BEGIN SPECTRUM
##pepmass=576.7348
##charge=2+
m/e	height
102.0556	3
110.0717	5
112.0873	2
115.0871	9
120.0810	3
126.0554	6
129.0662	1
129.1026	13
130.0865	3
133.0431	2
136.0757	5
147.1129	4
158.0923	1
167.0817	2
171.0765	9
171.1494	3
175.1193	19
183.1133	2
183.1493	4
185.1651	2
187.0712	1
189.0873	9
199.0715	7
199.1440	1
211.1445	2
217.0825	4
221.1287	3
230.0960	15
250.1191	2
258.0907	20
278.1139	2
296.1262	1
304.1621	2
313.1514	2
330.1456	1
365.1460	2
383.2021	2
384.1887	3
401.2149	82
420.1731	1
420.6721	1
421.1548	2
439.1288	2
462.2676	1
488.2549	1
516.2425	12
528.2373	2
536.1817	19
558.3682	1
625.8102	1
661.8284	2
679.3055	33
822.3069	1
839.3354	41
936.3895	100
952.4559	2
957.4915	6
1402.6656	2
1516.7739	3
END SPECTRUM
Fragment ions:
| m/z | ion |
|---|---|
| 175.1193 | y1 |
| 304.1621 | y2 |
| 401.2149 | y3 |
| 516.2425 | y4 |
| 679.3055 | y5 |
| 839.3354 | y6 |
| 420.1731 | y6^2 |
| 936.3895 | y7 |
| 217.0825 | b2 |
| 158.0923 | y1-NH3 |
| 383.2021 | y3-H2O |
| 384.1887 | y3-NH3 |
| 822.3069 | y6-NH3 |
| 199.0715 | b2-H2O |
| 296.1262 | b3-H2O |
| 102.0556 | a1 |
| 189.0873 | a2 |
| 230.0960 | int(PC(+57.02)-CO) |
| 258.0907 | int(PC(+57.02)) |
| 421.1548 | int(PC(+57.02)Y) |
| 439.1288 | int(C(+57.02)YD) |
| 536.1817 | int(PC(+57.02)YD) |
| 112.0873 | immonium R-NH3 |
| 133.0431 | immonium C(cam) |
| 136.0757 | immonium Y |
| 420.6721 | y6^2 iso1 |
Sequence: ESPC(+57.02)YDPER
Chance of being right: 99%
Lower-ranked matches: nothing close
PTMs: carbamidomethylation on C4; Formula: C47H69N13O19S; Monoisotopic mass: 1151.4553 Da; Error: -0.3 ppm; Intensity explained: 79%; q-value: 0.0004; Protein: Clathrin heavy chain (Tb10.70.0830, Q38B01); Residues: 765-773; Species: Trypanosoma brucei

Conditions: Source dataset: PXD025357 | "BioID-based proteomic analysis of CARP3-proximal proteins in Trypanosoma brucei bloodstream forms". Origin (species): Trypanosoma brucei. Recorded for this sample: material: cells; time: bloodstream form. Digest: trypsin. Which instrument? Q Exactive. Multiply charged fragments may be listed at their singly charged m/z, since the data were charge-deconvoluted.